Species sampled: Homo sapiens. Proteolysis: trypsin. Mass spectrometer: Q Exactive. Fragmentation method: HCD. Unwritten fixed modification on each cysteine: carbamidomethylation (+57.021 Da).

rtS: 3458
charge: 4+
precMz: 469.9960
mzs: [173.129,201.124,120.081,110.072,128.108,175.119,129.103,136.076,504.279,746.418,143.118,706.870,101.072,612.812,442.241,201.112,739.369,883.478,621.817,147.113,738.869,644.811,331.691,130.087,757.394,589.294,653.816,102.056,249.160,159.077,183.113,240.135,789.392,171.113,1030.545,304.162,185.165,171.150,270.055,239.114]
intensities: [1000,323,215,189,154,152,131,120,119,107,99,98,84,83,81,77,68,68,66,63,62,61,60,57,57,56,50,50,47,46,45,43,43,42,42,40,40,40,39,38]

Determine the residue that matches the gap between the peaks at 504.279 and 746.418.
Observed 242.139, residue mass 242.138, matched to lysine (K) with a diglycine remnant of ubiquitin.

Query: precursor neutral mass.
The value is 1875.955 Da, the product of (m/z − 1.00728) and 4.

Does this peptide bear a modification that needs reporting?
Yes, modified as follows: oxidation on M8 and a diglycine remnant of ubiquitin on K11.

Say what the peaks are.
y1 +R = 175.119, y2 +E = 304.162, y4 +SL = 504.279, y5 +K[GG] = 746.418, y6 +H = 883.478, y6 2+ = 442.241, y7 +F = 1030.545, y8 2+ +M[Oxidation] = 589.294, y9 2+ +E = 653.816, y11 2+ +GI = 738.869, y12 2+ +T = 789.392, b2 +TV = 201.124, y9-CH4SO 2+ = 621.817, y9-H2O 2+ = 644.811, y11-CH4SO 2+ = 706.870, y12-CH4SO 2+ = 757.394, b2-H2O = 183.113, a2 = 173.129, internal-GI-CO = 143.118, internal-TG = 159.077, internal-GI = 171.113, imm(E) = 102.056, imm(H) = 110.072, imm(F) = 120.081, y11 2+ isotope = 739.369

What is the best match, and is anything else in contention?
  TVVTGIEM[Oxidation]FHK[GG]SLER (0.99)

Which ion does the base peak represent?
It is a2 at m/z 173.129: the first 2 residues (TV), charge 1+, minus CO.

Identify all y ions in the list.
y1, y2, y4, y5, y6, y7, y8, y9, y11 and y12.

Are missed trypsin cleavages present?
Count: 0.

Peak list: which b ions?
b2.